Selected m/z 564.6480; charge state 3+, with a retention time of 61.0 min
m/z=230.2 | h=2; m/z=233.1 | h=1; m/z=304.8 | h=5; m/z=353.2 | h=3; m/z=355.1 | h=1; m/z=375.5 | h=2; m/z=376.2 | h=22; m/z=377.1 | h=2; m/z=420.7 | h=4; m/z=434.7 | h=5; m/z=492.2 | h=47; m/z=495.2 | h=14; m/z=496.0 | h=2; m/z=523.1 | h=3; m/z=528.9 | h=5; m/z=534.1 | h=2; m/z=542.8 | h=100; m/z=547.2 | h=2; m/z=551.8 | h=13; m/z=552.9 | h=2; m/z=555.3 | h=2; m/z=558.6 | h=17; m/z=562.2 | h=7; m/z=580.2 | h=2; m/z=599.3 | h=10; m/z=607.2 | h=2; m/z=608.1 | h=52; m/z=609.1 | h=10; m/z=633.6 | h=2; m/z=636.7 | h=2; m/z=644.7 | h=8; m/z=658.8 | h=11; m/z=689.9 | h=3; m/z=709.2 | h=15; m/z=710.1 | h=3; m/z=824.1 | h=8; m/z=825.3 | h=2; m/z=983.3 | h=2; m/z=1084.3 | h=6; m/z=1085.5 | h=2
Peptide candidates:
#1 [TMT6plex]-QHIPYDFWK[TMT6plex] (near certain)
Formula: C77[13C]8H120N16[15N]2O18
Bonds covered: 7 of 8
Protein: Ectonucleoside triphosphate diphosphohydrolase 6 (Entpd6, Q3U0P5)
Location: 137-145
Measured neutral mass: 1690.922 Da
Annotated peaks:
mz,ion
542.8,y6++
608.1,b3+
492.2,b6++
376.2,y1+
558.6,p-H2O+++
709.2,y3+
495.2,b2+
658.8,b8++ or y8-H2O++
599.3,y7++
609.1,b3+ M+1
824.1,y4+
562.2,y2+
1084.3,y6+
434.7,b5++
353.2,b4++
710.1,y3+ M+1
377.1,y1+ M+1
825.3,y4+ M+1
983.3,b6+
496.0,b2+ M+1

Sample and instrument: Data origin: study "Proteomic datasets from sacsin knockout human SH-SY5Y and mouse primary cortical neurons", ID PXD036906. The specimen is from Mus musculus. Enzymatic digestion was performed using trypsin. Fragmentation type: CID. Fragments were measured at unit resolution, so match them within 0.5 m/z.